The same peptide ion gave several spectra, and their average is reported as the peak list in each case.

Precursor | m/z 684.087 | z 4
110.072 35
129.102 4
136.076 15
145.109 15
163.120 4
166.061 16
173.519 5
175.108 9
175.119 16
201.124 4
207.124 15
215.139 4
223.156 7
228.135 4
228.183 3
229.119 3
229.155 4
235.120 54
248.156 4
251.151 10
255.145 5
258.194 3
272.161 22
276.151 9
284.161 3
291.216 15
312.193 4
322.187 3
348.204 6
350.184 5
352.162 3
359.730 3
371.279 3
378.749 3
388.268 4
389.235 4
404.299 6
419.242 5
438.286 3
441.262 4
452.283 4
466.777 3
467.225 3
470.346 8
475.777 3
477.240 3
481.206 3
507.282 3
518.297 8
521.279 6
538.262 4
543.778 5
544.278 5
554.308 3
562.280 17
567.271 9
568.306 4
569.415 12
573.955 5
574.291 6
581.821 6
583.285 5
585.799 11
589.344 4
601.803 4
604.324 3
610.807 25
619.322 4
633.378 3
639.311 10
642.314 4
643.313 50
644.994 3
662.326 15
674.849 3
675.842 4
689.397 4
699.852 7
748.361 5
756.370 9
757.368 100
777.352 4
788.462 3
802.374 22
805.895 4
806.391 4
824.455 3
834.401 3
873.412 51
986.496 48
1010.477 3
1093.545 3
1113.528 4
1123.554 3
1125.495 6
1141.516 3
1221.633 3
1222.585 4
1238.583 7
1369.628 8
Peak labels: imm. H = 110.072, imm. Y = 136.076, tag ion = 145.109, y1 = 175.119, internal DL-CO = 201.124, internal PH-CO = 207.124, internal HL-CO = 223.156, internal DL = 229.119, internal PH = 235.120, a1 = 248.156, internal HL = 251.151, b1 = 276.151, internal HLA = 322.187, internal PHL = 348.204, b4++ = 359.730, b2 = 389.235, internal PHLA = 419.242, b5++ = 441.262, y3 = 467.225, b6++ = 521.279, y4 = 538.262, y9++ = 562.280, b12+++ = 583.285, b7++ = 585.799, y10-H2O++ = 601.803, y10++ = 610.807, y5 = 639.311, b8++ = 643.313, b9++ = 699.852, b10-H2O++ = 748.361, b17+++ = 756.370, b10++ = 757.368, y6 = 802.374, b11++ = 805.895, b11++ isotope = 806.391, y7 = 873.412, y8 = 986.496, y9 = 1123.554
Top candidate: (itraq4)-MIGK(itraq4)YC(cam)EDLDPHLAYTAYER - 0.99
Mods: an iTRAQ 4-plex tag on the N-terminus, an iTRAQ 4-plex tag on K4 and carbamidomethylation on C6
Molecular formula: C116[13C]6H185N29[15N]2O36S2
Monoisotopic mass: 2732.3182 Da
Share of listed intensity explained: 66%

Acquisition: The analysed material came from Plasmodium falciparum. MS/MS fragmentation: HCD.